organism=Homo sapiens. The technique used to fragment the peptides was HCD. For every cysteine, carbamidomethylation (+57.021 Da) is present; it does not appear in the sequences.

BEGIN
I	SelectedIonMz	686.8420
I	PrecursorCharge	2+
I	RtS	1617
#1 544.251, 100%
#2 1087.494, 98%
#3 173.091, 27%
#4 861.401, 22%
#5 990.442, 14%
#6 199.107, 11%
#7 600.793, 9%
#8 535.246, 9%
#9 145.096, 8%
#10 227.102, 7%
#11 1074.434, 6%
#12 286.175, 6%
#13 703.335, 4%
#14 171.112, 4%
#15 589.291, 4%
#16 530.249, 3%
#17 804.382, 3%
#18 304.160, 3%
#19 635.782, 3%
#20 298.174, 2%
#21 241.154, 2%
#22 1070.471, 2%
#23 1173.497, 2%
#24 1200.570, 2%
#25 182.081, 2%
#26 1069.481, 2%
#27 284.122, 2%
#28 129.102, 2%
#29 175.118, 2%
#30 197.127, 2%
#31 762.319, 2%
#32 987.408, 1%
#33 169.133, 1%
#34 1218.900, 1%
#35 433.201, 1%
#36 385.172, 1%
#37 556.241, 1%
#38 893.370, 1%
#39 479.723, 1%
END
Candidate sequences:
- TAIPEGTNGVEER, strong, 90%
Formula: C56H93N17O23
Calculated mass: 1371.6630 Da
Precursor error: +4.7 ppm
Explained intensity: 90%
Protein: Dihydropyrimidinase-related protein 3 (DPYSL3, Q14195)
Position in protein: 349-361
Species: Homo sapiens
Precursor neutral mass: 1371.669 Da
Fragment assignments: 145.096 is a2 | 173.091 is b2 | 175.118 is y1 | 199.107 is internal-PE-CO | 227.102 is internal-PE | 284.122 is internal-PEG | 286.175 is b3 | 304.160 is y2 | 385.172 is internal-PEGT | 433.201 is y3 | 535.246 is y10-H2O²⁺ | 544.251 is y10²⁺ | 589.291 is y5 | 600.793 is y11²⁺ | 703.335 is y6 | 804.382 is y7 | 861.401 is y8 | 990.442 is y9 | 1069.481 is y10-H2O | 1070.471 is y10-NH3 | 1087.494 is y10 | 1200.570 is y11